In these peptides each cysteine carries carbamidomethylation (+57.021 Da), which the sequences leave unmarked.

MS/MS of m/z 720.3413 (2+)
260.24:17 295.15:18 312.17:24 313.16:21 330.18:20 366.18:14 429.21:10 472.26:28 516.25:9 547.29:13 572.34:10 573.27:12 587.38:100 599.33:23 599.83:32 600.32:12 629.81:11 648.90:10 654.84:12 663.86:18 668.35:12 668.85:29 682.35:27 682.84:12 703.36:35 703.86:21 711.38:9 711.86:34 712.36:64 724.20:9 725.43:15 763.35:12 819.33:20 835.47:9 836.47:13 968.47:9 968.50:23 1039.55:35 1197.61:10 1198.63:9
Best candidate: NQSAADEHPTEIK, confident, 99%
Molecular formula: C59H94N18O24; Theoretical neutral mass: 1438.6688 Da; Precursor mass error: -0.5 ppm; Intensity explained: 37%
Fragment annotation:
260.24 → y2
312.17 → b3-18
330.18 → b3
472.26 → b5
587.38 → y5
599.33 → y11^2
711.38 → precursor-18^2
836.47 → y7-17
968.50 → y8
1039.55 → y9
1197.61 → y11

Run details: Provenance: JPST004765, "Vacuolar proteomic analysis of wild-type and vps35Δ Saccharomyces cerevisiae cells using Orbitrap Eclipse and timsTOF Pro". The sample analysed here came from Saccharomyces cerevisiae. Label-free proteomics of vacuoles isolated from wild-type and vps35Δ (retromer-deficient) Saccharomyces cerevisiae BY4741 cells harvested at stationary phase. The aim is to identify retromer cargoes that accumulate on vacuoles when retromer fails and that promote vacuolar membrane curvature linked to lipid droplet degradation. Sample details: strain: BY4741; material: isolated vacuoles; genotype: vps35 deletion; time: stationary phase. Proteins were subjected to digestion with trypsin. Fragment tolerance: 0.5 m/z.